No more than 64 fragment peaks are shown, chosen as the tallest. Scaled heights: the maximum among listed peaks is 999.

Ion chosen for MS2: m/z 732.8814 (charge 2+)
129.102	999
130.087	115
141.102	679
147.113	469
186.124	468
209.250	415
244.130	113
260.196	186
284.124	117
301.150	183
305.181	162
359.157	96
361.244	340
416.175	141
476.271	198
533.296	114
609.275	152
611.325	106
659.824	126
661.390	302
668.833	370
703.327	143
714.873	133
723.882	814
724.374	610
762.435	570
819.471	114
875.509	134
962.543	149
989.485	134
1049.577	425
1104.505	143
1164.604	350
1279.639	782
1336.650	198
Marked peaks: y1 147.113, y2 260.196, y3 361.244, y4 476.271, y6 661.390, y7 762.435, y8 875.509, y9 962.543, y10 1049.577, y11 1164.604, y12 1279.639, b1 186.124, b2 301.150, b3 416.175, b6 703.327, b9 989.485, b10 1104.505, b12++ 659.824, y1-H2O 129.102, y1-NH3 130.087, b2-NH3 284.124, p-H2O++ 723.882, p-NH3++ 724.374, KD internal 244.130
Putative peptide: (cam)-KDDSSITGKDTLK
Match confidence: weak, 55%
Competing matches: KD(cam)DSSITGKDTLK (very weak, 15%)
The site of the modification is ambiguous.

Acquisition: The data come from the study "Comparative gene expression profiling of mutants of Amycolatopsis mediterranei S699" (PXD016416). The sample under study is from Amycolatopsis mediterranei S699. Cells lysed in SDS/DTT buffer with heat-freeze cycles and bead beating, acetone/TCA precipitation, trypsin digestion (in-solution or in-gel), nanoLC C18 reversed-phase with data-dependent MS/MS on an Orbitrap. Sample details: material: cells. The proteins underwent trypsin digestion. These spectra were measured on Q Exactive.